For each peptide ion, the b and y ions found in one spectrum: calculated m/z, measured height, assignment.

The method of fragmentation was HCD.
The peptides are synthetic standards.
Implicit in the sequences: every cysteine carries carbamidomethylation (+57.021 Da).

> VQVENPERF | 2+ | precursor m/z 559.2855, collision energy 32
[166.0863, 2](y1)  [228.1343, 55](b2)  [274.6450, 1](y4^2)  [322.1874, 4](y2)  [327.2027, 6](b3)  [331.6665, 1](y5^2)  [396.1878, 1](y6^2)  [445.7220, 1](y7^2)  [451.2299, 1](y3)  [456.2453, 1](b4)
[509.7513, 1](y8^2)  [548.2827, 28](y4)  [570.2882, 1](b5)  [662.3256, 27](y5)  [791.3682, 45](y6)  [890.4366, 100](y7)  [952.4847, 1](b8)  [1018.4952, 5](y8)

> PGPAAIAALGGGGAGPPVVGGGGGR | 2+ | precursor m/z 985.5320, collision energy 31
[155.0815, 9](b2)  [175.1190, 10](y1)  [232.1404, 2](y2)  [252.1343, 7](b3)  [289.1619, 2](y3)  [323.1714, 31](b4)  [346.1833, 4](y4)  [394.2085, 78](b5)  [403.2048, 8](y5)  [460.2263, 31](y6)
[507.2926, 52](b6)  [559.2947, 20](y7)  [578.3297, 42](b7)  [649.3668, 51](b8)  [755.4158, 5](y9)  [762.4509, 41](b9)  [819.4723, 14](b10)  [852.4686, 28](y10)  [876.4938, 7](b11)  [908.4948, 5](y23^2)
[909.4901, 34](y11)  [933.5153, 5](b12)  [937.0056, 3](y24^2)  [980.5272, 13](y12)  [990.5367, 4](b13)  [1037.5487, 13](y13)  [1061.5739, 14](b14)  [1094.5702, 16](y14)  [1118.5953, 11](b15)  [1151.5916, 32](y15)
[1208.6130, 100](y16)  [1321.6971, 43](y17)  [1392.7343, 41](y18)  [1411.7692, 6](b18)  [1463.7714, 59](y19)  [1510.8376, 6](b19)  [1576.8555, 17](y20)  [1647.8926, 8](y21)

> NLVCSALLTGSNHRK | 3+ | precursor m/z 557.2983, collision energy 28
[147.1128, 7](y1)  [228.1343, 33](b2)  [303.2139, 1](y2)  [327.2027, 14](b3)  [400.2121, 3](y7^2)  [456.7541, 3](y8^2)  [548.8147, 7](y10^2)  [554.3157, 1](y4)  [592.3307, 19](y11^2)  [672.3461, 72](y12^2)
[698.3693, 11](y6)  [721.8802, 100](y13^2)  [778.4223, 4](y14^2)  [799.4169, 14](y7)  [912.5010, 10](y8)  [1025.5851, 5](y9)  [1096.6222, 1](y10)  [1183.6542, 2](y11)

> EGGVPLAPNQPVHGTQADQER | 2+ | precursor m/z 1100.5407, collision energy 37
[175.1190, 26](y1)  [187.0713, 4](b2)  [244.0928, 42](b3)  [304.1616, 4](y2)  [343.1612, 13](b4)  [432.2201, 89](y3)  [440.2140, 9](b5)  [547.2471, 10](y4)  [553.2980, 6](b6)  [618.2842, 13](y5)
[619.2996, 17](y11^2)  [624.3351, 9](b7)  [740.3504, 3](y13^2)  [746.3428, 15](y6)  [788.8768, 44](y14^2)  [824.3953, 13](y15^2)  [847.3904, 13](y7)  [904.4119, 78](y8)  [929.4637, 12](y17^2)  [1041.4708, 66](y9)
[1140.5392, 11](y10)  [1237.5920, 100](y11)  [1365.6505, 6](y12)  [1479.6935, 7](y13)  [1576.7462, 76](y14)  [1647.7833, 12](y15)  [1857.9202, 11](y17)

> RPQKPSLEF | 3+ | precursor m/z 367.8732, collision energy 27
[166.0863, 100](y1)  [254.1611, 22](b2)  [304.1874, 4](b5^2)  [347.7034, 6](b6^2)  [382.2197, 16](b3)  [404.2454, 26](b7^2)  [468.7667, 13](b8^2)  [510.3147, 11](b4)

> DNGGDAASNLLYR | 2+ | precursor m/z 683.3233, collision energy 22
[175.1190, 24](y1)  [230.0771, 37](b2)  [287.0986, 13](b3)  [338.1823, 49](y2)  [344.1201, 10](b4)  [451.2664, 32](y3)  [459.1470, 23](b5)  [511.7669, 1](y9^2)  [530.1841, 19](b6)  [540.2776, 1](y10^2)
[564.3504, 13](y4)  [568.7884, 21](y11^2)  [601.2213, 21](b7)  [625.8098, 6](y12^2)  [678.3933, 27](y5)  [688.2533, 7](b8)  [765.4254, 100](y6)  [802.2962, 1](b9)  [836.4625, 87](y7)  [907.4996, 51](y8)
[915.3802, 9](b10)  [1022.5266, 25](y9)  [1028.4644, 9](b11)  [1079.5480, 18](y10)  [1136.5695, 32](y11)  [1191.5277, 5](b12)

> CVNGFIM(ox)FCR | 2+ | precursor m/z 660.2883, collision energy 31
[175.1190, 61](y1)  [260.1064, 61](b2)  [335.1496, 10](y2)  [374.1493, 13](b3)  [431.1707, 8](b4)  [482.2180, 16](y3)  [629.2534, 29](y4)  [742.3375, 47](y5)  [889.4059, 10](y6)  [946.4274, 44](y7)
[1060.4703, 100](y8)

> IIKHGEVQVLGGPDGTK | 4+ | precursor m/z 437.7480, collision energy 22
[147.1128, 4](y1)  [227.1754, 5](b2)  [259.1345, 15](y5^2)  [287.6452, 4](y6^2)  [302.5116, 5](b8^3)  [305.1819, 3](y3)  [316.1559, 6](y7^2)  [372.6980, 4](y8^2)  [420.2089, 4](y4)  [422.2322, 3](y9^2)
[453.2638, 44](b8^2)  [502.7980, 100](b9^2)  [517.2617, 9](y5)  [574.2831, 7](y6)  [616.3615, 5](b12^2)  [631.3046, 79](y7)  [744.3887, 6](y8)  [905.5203, 3](b8)

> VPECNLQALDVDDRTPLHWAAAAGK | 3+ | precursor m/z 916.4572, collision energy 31
[147.1128, 47](y1)  [197.1284, 78](b2)  [204.1343, 87](y2)  [275.1714, 92](y3)  [326.1711, 46](b3)  [346.2085, 93](y4)  [417.2456, 84](y5)  [486.2017, 13](b4)  [488.2827, 81](y6)  [600.2446, 30](b5)
[639.8569, 35](y12^2)  [674.3621, 70](y7)  [697.3704, 100](y13^2)  [713.3287, 19](b6)  [754.8839, 8](y14^2)  [804.4181, 68](y15^2)  [811.4210, 36](y8)  [813.3831, 25](b14^2)  [841.3873, 21](b7)  [861.9315, 24](y16^2)
[912.4244, 21](b8)  [912.4332, 21](b16^2)  [918.4736, 49](y17^2)  [924.5050, 13](y9)  [953.9921, 58](y18^2)  [968.9753, 14](b17^2)  [1018.0214, 37](y19^2)  [1021.5578, 27](y10)  [1025.5084, 18](b9)  [1037.5048, 14](b18^2)
[1074.5635, 37](y20^2)  [1130.5444, 13](b19^2)  [1131.5850, 39](y21^2)  [1140.5354, 22](b10)  [1211.6002, 32](y22^2)  [1276.1216, 13](y23^2)  [1278.7065, 13](y12)  [1324.6479, 10](y24^2)  [1393.7335, 13](y13)  [1722.8558, 10](y16)

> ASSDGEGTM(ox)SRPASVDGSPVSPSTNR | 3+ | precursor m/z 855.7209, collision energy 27
[159.0764, 15](b2)  [175.1190, 2](y1)  [287.6508, 2](y5^2)  [331.1668, 2](y6^2)  [361.1354, 11](b4)  [418.1569, 2](b5)  [429.2274, 40](y8^2)  [472.7434, 7](y9^2)  [547.1995, 8](b6)  [548.2222, 3](b11^2)
[558.7676, 3](y11^2)  [574.2944, 31](y5)  [604.2209, 2](b7)  [608.3018, 7](y12^2)  [661.3264, 47](y6)  [675.7831, 5](b14^2)  [725.3174, 5](b15^2)  [735.8628, 15](y15^2)  [760.3948, 9](y7)  [782.8308, 3](b16^2)
[813.9133, 12](y16^2)  [854.8576, 10](b18^2)  [857.4294, 100](y17^2)  [857.4476, 100](y8)  [930.9471, 27](y18^2)  [944.4796, 11](y9)  [981.4709, 18](y19^2)  [1001.5010, 51](y10)  [1009.9816, 98](y20^2)  [1074.5029, 20](y21^2)
[1095.4371, 14](b11)  [1103.0137, 45](y22^2)  [1116.5280, 45](y11)  [1160.5271, 16](y23^2)  [1204.0431, 17](y24^2)  [1215.5964, 8](y12)  [1302.6284, 5](y13)  [1350.5591, 3](b14)  [1449.6274, 5](b15)  [1470.7183, 2](y15)
[1708.7079, 6](b18)